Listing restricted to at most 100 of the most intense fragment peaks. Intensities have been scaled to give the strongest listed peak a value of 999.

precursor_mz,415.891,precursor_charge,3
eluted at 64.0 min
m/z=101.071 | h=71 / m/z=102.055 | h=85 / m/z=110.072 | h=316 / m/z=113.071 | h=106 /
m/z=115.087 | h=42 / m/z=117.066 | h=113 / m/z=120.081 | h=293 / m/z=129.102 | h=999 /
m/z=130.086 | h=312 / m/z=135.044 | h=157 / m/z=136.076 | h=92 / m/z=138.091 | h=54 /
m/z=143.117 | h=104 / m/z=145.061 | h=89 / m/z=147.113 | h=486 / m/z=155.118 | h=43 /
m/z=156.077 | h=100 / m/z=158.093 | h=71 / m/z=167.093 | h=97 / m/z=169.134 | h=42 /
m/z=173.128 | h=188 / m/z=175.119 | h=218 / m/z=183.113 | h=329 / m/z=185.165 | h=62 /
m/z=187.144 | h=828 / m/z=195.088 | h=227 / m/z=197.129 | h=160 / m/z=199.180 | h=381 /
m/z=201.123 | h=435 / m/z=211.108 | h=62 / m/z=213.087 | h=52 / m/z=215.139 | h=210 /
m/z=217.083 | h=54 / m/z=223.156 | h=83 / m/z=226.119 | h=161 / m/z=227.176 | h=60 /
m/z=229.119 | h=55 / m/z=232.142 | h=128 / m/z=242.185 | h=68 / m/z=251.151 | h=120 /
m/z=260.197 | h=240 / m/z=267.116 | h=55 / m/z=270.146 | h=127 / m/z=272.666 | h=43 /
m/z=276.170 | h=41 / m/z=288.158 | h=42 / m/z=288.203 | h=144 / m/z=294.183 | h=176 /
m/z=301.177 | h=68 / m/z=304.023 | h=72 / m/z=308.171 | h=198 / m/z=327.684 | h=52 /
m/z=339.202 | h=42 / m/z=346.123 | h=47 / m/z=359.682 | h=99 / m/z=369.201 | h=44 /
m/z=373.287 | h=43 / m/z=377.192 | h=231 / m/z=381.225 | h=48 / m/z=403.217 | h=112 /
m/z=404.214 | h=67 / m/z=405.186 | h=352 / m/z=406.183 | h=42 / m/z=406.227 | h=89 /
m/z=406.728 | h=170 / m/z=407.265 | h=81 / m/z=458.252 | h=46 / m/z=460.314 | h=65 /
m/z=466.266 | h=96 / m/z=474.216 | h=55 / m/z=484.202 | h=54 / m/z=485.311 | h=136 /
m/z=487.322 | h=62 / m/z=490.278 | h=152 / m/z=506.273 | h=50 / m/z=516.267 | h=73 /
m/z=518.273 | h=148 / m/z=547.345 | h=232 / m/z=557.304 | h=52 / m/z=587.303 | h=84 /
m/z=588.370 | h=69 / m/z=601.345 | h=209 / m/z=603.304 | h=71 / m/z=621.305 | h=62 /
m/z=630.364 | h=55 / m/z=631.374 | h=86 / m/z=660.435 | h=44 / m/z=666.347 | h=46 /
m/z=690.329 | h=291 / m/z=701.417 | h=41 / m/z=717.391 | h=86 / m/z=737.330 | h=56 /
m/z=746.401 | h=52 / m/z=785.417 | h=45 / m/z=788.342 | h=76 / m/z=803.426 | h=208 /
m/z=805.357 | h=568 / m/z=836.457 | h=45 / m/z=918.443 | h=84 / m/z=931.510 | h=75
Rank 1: IITLDSSFHGR (prob. 99%)
Molecular formula: C55H88N16O17 | Calculated monoisotopic mass: 1244.6513 Da | Intensity explained: 19% | Protein: Acetylornithine aminotransferase (argD, A0AAI8MPN4) | Position in protein: 133-143 | Protein's organism: Helicobacter cinaedi | Neutral mass: 1244.651 Da | Residues the ladder does not order: none
Ion assignments: imm(H) at 110.072, imm(F) at 120.081, y1-NH3 at 158.093, y1 at 175.119, a2 at 199.180, b2 at 227.176, y2 at 232.142, y3 at 369.201, y4 at 516.267, y5 at 603.304, y6 at 690.329, y7-NH3 at 788.342, y7 at 805.357, y8 at 918.443

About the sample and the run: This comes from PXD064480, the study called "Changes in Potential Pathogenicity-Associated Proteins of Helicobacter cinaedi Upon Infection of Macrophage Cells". Sample species: Helicobacter cinaedi CCUG 18818 = ATCC BAA-847. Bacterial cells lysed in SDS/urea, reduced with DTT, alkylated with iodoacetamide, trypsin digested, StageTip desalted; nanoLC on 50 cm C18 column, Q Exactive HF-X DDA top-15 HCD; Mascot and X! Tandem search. The digestion used trypsin.